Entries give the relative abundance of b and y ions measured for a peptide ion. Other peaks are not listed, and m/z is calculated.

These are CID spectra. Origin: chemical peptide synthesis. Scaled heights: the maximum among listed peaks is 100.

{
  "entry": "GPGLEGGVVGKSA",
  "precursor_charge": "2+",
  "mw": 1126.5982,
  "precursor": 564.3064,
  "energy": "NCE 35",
  "ms2": {"177.087": [10, "y2"],"212.103": [10, "b3"],"280.674": [1, "y6(2+)"],"305.182": [9, "y3"],"325.187": [24, "b4"],"362.203": [76, "y4"],"454.230": [34, "b5"],"458.759": [5, "y10(2+)"],"461.272": [48, "y5"],"476.267": [4, "b11(2+)"],"487.269": [3, "y11(2+)"],"511.251": [44, "b6"],"519.783": [67, "b12(2+)"],"535.796": [10, "y12(2+)"],"568.273": [2, "b7"],"617.362": [14, "y7"],"667.341": [34, "b8"],"674.383": [91, "y8"],"766.409": [100, "b9"],"803.426": [88, "y9"],"823.431": [18, "b10"],"916.510": [17, "y10"],"951.526": [54, "b11"],"973.531": [15, "y11"],"1038.558": [2, "b12"]}
}

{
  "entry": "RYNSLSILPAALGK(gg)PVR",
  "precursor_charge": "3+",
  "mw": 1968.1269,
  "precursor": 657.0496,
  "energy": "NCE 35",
  "ms2": {"261.127": [1, "b4(2+)"],"307.193": [2, "y4(2+)"],"335.703": [4, "y5(2+)"],"361.185": [2, "b6(2+)"],"371.240": [33, "y3"],"392.245": [6, "y6(2+)"],"417.727": [6, "b7(2+)"],"427.764": [5, "y7(2+)"],"434.215": [1, "b3"],"463.283": [1, "y8(2+)"],"474.269": [20, "b8(2+)"],"511.809": [94, "y9(2+)"],"521.247": [2, "b4"],"522.795": [7, "b9(2+)"],"558.314": [23, "b10(2+)"],"568.351": [14, "y10(2+)"],"593.833": [37, "b11(2+)"],"613.378": [22, "y4"],"624.893": [2, "y11(2+)"],"634.331": [9, "b5"],"670.399": [100, "y5"],"678.885": [4, "b13(2+)"],"721.363": [10, "b6"],"724.951": [1, "y13(2+)"],"783.484": [27, "y6"],"799.954": [15, "b14(2+)"],"825.489": [1, "y15(2+)"],"834.447": [56, "b7"],"848.481": [17, "b15(2+)"],"854.521": [19, "y7"],"898.015": [10, "b16(2+)"],"925.558": [8, "y8"],"947.531": [87, "b8"],"1022.611": [55, "y9"],"1115.621": [4, "b10"],"1135.695": [1, "y10"],"1186.658": [10, "b11"],"1299.742": [2, "b12"]}
}

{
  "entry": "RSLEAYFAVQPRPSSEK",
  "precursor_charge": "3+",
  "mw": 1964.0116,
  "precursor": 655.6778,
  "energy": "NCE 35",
  "ms2": {"360.687": [1, "b6(2+)"],"400.717": [10, "y7(2+)"],"434.222": [12, "b7(2+)"],"464.746": [5, "y8(2+)"],"469.740": [8, "b8(2+)"],"486.267": [4, "b4"],"514.280": [5, "y9(2+)"],"519.274": [2, "b9(2+)"],"547.272": [7, "y5"],"549.799": [5, "y10(2+)"],"557.304": [9, "b5"],"623.333": [9, "y11(2+)"],"631.830": [1, "b11(2+)"],"703.373": [2, "y6"],"704.865": [2, "y12(2+)"],"709.881": [15, "b12(2+)"],"720.367": [31, "b6"],"740.383": [7, "y13(2+)"],"758.407": [2, "b13(2+)"],"800.426": [70, "y7"],"801.923": [30, "b14(2+)"],"804.904": [1, "y14(2+)"],"845.439": [13, "b15(2+)"],"861.446": [2, "y15(2+)"],"867.436": [21, "b7"],"904.963": [6, "y16(2+)"],"909.960": [100, "b16(2+)"],"928.485": [21, "y8"],"938.473": [39, "b8"],"1027.553": [9, "y9"],"1037.542": [14, "b9"],"1098.590": [6, "y10"],"1165.600": [6, "b10"],"1245.659": [1, "y11"]}
}

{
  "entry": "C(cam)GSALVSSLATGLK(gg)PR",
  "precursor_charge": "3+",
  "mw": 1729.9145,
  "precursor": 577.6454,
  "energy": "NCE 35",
  "ms2": {"175.119": [6, "y1"],"218.059": [8, "b2"],"257.658": [3, "y3(2+)"],"272.172": [90, "y2"],"305.091": [12, "b3"],"314.200": [10, "y4(2+)"],"342.711": [15, "y5(2+)"],"376.129": [9, "b4"],"393.235": [33, "y6(2+)"],"428.754": [98, "y7(2+)"],"485.296": [14, "y8(2+)"],"489.213": [27, "b5"],"514.310": [91, "y3"],"528.812": [14, "y9(2+)"],"588.281": [36, "b6"],"621.862": [28, "y11(2+)"],"627.394": [54, "y4"],"675.313": [12, "b7"],"678.404": [28, "y12(2+)"],"684.415": [100, "y5"],"713.922": [20, "y13(2+)"],"730.382": [31, "b14(2+)"],"757.438": [18, "y14(2+)"],"762.345": [16, "b8"],"778.909": [6, "b15(2+)"],"785.463": [82, "y6"],"856.500": [38, "y7"],"875.429": [11, "b9"],"946.466": [12, "b10"],"969.584": [4, "y8"],"1047.514": [4, "b11"],"1056.616": [1, "y9"],"1104.535": [8, "b12"],"1217.620": [4, "b13"],"1242.716": [1, "y11"]}
}

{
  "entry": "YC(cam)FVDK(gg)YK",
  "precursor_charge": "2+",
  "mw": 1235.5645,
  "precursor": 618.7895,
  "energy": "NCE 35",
  "ms2": {"310.176": [5, "y2"],"324.101": [35, "b2"],"457.243": [3, "y6(2+)"],"471.170": [16, "b3"],"537.258": [15, "y7(2+)"],"545.737": [1, "b7(2+)"],"552.314": [16, "y3"],"570.238": [7, "b4"],"667.341": [32, "y4"],"685.265": [9, "b5"],"766.409": [32, "y5"],"913.478": [100, "y6"],"927.403": [5, "b6"],"1073.508": [3, "y7"],"1090.466": [7, "b7"]}
}

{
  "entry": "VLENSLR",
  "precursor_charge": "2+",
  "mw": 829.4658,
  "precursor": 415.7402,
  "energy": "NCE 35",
  "ms2": {"175.119": [3, "y1"],"213.160": [31, "b2"],"288.203": [3, "y2"],"309.664": [1, "y5(2+)"],"342.202": [6, "b3"],"366.206": [5, "y6(2+)"],"375.235": [3, "y3"],"456.245": [4, "b4"],"489.278": [16, "y4"],"543.277": [1, "b5"],"618.321": [100, "y5"],"656.361": [1, "b6"],"731.405": [8, "y6"]}
}

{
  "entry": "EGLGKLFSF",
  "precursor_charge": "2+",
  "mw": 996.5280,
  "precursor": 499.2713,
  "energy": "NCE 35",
  "ms2": {"166.086": [48, "y1"],"187.071": [4, "b2"],"253.118": [100, "y2"],"299.682": [2, "b6(2+)"],"300.155": [5, "b3"],"400.187": [35, "y3"],"406.239": [22, "y7(2+)"],"416.732": [6, "b8(2+)"],"434.750": [5, "y8(2+)"],"485.272": [11, "b5"],"513.271": [16, "y4"],"598.356": [4, "b6"],"641.366": [18, "y5"],"698.387": [43, "y6"],"745.424": [12, "b7"],"811.471": [4, "y7"],"832.456": [12, "b8"]}
}

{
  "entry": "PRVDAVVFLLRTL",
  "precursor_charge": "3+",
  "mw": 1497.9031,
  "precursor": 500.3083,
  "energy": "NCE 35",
  "ms2": {"233.150": [27, "y2"],"234.632": [4, "b4(2+)"],"254.161": [3, "b2"],"270.150": [8, "b5(2+)"],"308.213": [14, "y5(2+)"],"319.685": [8, "b6(2+)"],"353.230": [4, "b3"],"369.219": [63, "b7(2+)"],"381.747": [53, "y6(2+)"],"389.251": [64, "y3"],"431.281": [26, "y7(2+)"],"442.753": [92, "b8(2+)"],"468.257": [12, "b4"],"480.816": [4, "y8(2+)"],"539.294": [5, "b5"],"555.837": [46, "b10(2+)"],"573.848": [1, "y10(2+)"],"615.419": [51, "y5"],"633.888": [83, "b11(2+)"],"638.362": [52, "b6"],"684.411": [100, "b12(2+)"],"737.430": [61, "b7"],"762.487": [38, "y6"],"861.556": [3, "y7"],"884.499": [32, "b8"],"997.583": [2, "b9"]}
}

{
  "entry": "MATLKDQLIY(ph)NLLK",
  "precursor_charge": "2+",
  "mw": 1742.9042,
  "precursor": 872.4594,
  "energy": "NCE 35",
  "ms2": {"260.197": [4, "y2"],"304.133": [11, "b3"],"373.281": [6, "y3"],"417.217": [7, "b4"],"478.764": [1, "y7(2+)"],"487.324": [14, "y4"],"507.786": [2, "b9(2+)"],"545.312": [6, "b5"],"600.307": [2, "y9(2+)"],"629.301": [11, "b10(2+)"],"660.339": [30, "b6"],"664.355": [31, "y10(2+)"],"686.323": [20, "b11(2+)"],"720.897": [32, "y11(2+)"],"730.354": [72, "y5"],"742.865": [37, "b12(2+)"],"771.421": [36, "y12(2+)"],"788.397": [19, "b7"],"799.407": [5, "b13(2+)"],"806.939": [10, "y13(2+)"],"843.438": [51, "y6"],"901.481": [21, "b8"],"956.522": [39, "y7"],"1014.565": [42, "b9"],"1084.580": [7, "y8"],"1199.607": [100, "y9"],"1257.595": [10, "b10"],"1327.702": [25, "y10"],"1371.638": [10, "b11"],"1440.786": [4, "y11"],"1484.722": [16, "b12"],"1541.834": [2, "y12"],"1597.806": [14, "b13"]}
}

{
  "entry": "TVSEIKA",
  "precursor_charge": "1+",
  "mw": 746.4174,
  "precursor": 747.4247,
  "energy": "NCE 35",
  "ms2": {"218.150": [11, "y2"],"288.155": [7, "b3"],"331.234": [46, "y3"],"417.198": [100, "b4"],"460.277": [6, "y4"],"530.282": [83, "b5"],"547.309": [54, "y5"],"646.377": [3, "y6"],"658.377": [11, "b6"]}
}

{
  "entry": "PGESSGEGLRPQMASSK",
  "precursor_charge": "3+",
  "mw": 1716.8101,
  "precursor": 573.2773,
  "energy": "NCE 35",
  "ms2": {"234.145": [2, "y2"],"284.124": [7, "b3"],"321.177": [2, "y3"],"371.156": [3, "b4"],"452.737": [2, "y8(2+)"],"458.188": [2, "b5"],"485.733": [3, "b10(2+)"],"509.279": [2, "y9(2+)"],"515.210": [2, "b6"],"537.790": [16, "y10(2+)"],"598.289": [2, "b12(2+)"],"602.311": [3, "y11(2+)"],"630.822": [13, "y12(2+)"],"644.252": [2, "b7"],"663.809": [2, "b13(2+)"],"674.338": [24, "y13(2+)"],"699.328": [4, "b14(2+)"],"701.274": [1, "b8"],"717.854": [53, "y14(2+)"],"742.844": [6, "b15(2+)"],"748.366": [5, "y7"],"782.375": [46, "y15(2+)"],"786.360": [3, "b16(2+)"],"810.886": [100, "y16(2+)"]}
}